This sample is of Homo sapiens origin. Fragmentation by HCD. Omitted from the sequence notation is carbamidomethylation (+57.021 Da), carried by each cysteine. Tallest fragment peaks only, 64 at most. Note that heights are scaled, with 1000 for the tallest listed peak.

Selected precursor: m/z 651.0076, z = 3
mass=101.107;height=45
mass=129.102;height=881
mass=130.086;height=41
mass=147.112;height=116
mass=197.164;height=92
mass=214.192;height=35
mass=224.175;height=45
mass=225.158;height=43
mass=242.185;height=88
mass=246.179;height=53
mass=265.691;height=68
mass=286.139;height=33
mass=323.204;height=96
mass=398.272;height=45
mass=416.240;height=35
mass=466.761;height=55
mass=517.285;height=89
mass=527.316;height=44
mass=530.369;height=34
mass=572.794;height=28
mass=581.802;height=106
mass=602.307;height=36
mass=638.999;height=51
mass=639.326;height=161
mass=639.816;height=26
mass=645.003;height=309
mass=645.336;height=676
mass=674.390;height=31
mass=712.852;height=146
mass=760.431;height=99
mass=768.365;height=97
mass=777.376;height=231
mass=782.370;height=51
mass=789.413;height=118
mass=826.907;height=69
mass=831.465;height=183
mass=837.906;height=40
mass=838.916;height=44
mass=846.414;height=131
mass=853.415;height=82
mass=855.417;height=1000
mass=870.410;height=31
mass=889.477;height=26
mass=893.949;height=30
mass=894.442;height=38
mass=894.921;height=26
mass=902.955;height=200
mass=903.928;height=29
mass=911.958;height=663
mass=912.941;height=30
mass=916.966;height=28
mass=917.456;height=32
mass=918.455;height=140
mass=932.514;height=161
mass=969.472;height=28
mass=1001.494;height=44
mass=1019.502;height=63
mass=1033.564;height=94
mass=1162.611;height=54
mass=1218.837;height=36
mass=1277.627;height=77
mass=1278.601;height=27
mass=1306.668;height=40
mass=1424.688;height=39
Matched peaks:
m/z 101.107: a1
m/z 129.102: y1-H2O
m/z 130.086: y1-NH3
m/z 147.112: y1
m/z 214.192: a2
m/z 224.175: b2-H2O
m/z 225.158: b2-NH3
m/z 242.185: b2
m/z 246.179: y2
m/z 265.691: y4²⁺
m/z 286.139: int. GVE
m/z 323.204: y5²⁺
m/z 398.272: b4
m/z 416.240: y7²⁺
m/z 466.761: y8²⁺
m/z 517.285: y9²⁺
m/z 527.316: b5
m/z 530.369: y4
m/z 572.794: y10-H2O²⁺
m/z 581.802: y10²⁺
m/z 639.326: y11²⁺
m/z 645.003: parent-H2O³⁺
m/z 645.336: parent-NH3³⁺
m/z 674.390: b6
m/z 712.852: y12²⁺
m/z 760.431: y6
m/z 768.365: y13-H2O²⁺
m/z 777.376: y13²⁺
m/z 789.413: b7
m/z 826.907: y14²⁺
m/z 831.465: y7
m/z 846.414: y15-H2O²⁺
m/z 853.415: b15²⁺
m/z 855.417: y15²⁺
m/z 893.949: b16-H2O²⁺
m/z 894.442: b16-NH3²⁺
m/z 902.955: b16²⁺
m/z 911.958: y16²⁺
m/z 918.455: b8
m/z 932.514: y8
m/z 1001.494: b9-H2O
m/z 1019.502: b9
m/z 1033.564: y9
m/z 1162.611: y10
m/z 1277.627: y11
m/z 1424.688: y12
Top hit: KLGVEFDETTADDRKVK
Estimated confidence: high, 99%
Runners-up: none
PTMs: none
Mass error: -2.5 ppm
Share of listed intensity explained: 91%
Species: Homo sapiens
Precursor neutral mass: 1950.001 Da